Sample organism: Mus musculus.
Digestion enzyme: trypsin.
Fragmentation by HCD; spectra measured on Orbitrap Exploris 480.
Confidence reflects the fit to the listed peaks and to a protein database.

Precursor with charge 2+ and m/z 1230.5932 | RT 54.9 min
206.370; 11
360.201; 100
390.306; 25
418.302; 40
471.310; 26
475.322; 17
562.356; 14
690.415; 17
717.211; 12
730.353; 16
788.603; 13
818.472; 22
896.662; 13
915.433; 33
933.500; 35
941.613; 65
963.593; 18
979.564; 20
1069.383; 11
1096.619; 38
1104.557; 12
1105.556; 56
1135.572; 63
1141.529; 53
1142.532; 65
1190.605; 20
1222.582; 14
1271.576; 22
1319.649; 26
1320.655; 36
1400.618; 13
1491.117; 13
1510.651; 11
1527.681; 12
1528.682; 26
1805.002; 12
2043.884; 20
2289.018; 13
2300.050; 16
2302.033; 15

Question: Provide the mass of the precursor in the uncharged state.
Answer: That works out to 2459.172 Da: (m/z − 1.00728) × 2.

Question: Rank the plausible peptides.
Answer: [+304.2071]-LGSQQDQEEPEGQGPTDQGR (99%)

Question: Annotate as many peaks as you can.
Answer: 360.20 [y3]; 390.31 [a1]; 418.30 [b1]; 475.32 [b2]; 562.36 [b3]; 690.42 [b4]; 730.35 [y7]; 818.47 [b5]; 915.43 [y9]; 933.50 [b6]; 1141.53 [y11]; 1142.53 [y11 iso1]; 1190.61 [b8]; 1319.65 [b9]; 1320.66 [b9 iso1]; 1510.65 [y14-NH3]; 1527.68 [y14]

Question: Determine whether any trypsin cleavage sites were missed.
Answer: It has none.

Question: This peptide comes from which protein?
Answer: Capping protein, Arp2/3 and myosin-I linker protein 3 (Carmil3, Q3UFQ8), residues 1315 to 1334.